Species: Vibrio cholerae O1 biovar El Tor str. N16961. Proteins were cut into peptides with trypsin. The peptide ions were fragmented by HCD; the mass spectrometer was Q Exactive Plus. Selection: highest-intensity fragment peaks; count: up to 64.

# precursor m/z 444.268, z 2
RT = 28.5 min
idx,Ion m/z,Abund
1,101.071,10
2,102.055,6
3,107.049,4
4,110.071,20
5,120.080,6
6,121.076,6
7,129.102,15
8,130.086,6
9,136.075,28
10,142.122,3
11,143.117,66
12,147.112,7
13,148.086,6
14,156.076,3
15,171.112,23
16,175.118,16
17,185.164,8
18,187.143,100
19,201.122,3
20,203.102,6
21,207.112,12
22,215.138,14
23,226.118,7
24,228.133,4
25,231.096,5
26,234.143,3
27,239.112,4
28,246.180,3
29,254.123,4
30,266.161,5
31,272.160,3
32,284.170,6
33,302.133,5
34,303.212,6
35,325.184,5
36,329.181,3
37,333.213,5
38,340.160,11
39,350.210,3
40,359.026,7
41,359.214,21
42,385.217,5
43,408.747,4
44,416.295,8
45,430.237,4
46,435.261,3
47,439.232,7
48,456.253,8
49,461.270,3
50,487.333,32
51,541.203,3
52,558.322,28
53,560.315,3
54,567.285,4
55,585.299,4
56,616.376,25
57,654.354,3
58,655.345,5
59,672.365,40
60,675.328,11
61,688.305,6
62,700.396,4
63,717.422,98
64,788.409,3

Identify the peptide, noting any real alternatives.
AVTEALKR
Probability: 99%

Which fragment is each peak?
717.422: y(6)
143.117: a(2)
487.333: y(4)
616.376: y(5)
171.112: b(2)
359.214: y(6)++
175.118: y(1)
416.295: y(3)
102.055: imm E
303.212: y(2)
302.133: TEA internal
408.747: y(7)++
700.396: y(6)-NH3
435.261: parent-H2O++
350.210: y(6)-H2O++
272.160: b(3)

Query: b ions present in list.
b2 and b3.

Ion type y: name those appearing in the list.
y1, y2, y3, y4, y5, y6 and y7.

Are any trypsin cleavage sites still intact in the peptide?
1 left uncut: after K7.

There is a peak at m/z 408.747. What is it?
That's y(7)++ at m/z 408.747, in other words the last 7 residues (VTEALKR), charge 2+.